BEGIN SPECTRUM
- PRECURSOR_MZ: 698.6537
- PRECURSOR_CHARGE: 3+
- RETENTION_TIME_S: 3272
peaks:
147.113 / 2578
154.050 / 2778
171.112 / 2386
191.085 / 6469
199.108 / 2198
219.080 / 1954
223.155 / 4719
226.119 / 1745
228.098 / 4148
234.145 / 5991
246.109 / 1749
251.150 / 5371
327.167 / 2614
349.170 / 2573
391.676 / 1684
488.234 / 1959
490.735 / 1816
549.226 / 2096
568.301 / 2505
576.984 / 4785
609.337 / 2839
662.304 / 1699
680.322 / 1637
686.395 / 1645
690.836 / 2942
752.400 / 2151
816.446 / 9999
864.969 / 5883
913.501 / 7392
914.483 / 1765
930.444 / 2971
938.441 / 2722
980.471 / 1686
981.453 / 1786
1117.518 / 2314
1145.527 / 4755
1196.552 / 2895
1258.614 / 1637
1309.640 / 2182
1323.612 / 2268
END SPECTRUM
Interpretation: SMPTSQSHGSLTAELW[+31.9898]DSK
Certainty: toss-up, 40%
Other possibilities: none
Neutral mass: 2092.939 Da
Labelled peaks: 147.113 y1; 234.145 y2; 349.170 y3; 680.322 y5; 981.453 y8; 938.441 y17++; 219.080 b2; 549.226 y4-H2O; 191.085 a2

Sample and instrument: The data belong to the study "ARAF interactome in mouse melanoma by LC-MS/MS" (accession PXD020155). The biological material was derived from Mus musculus. Recorded for this sample: strain: NRAS-mutated mouse melanoma cells; material: cultured melanoma cells; medium: HAM F-12 with 10% fetal bovine serum; extract: anti-ARAF immunoprecipitation, on-bead tryptic digest. For digestion, trypsin was used. Spectra were recorded on Q Exactive HF-X using HCD fragmentation.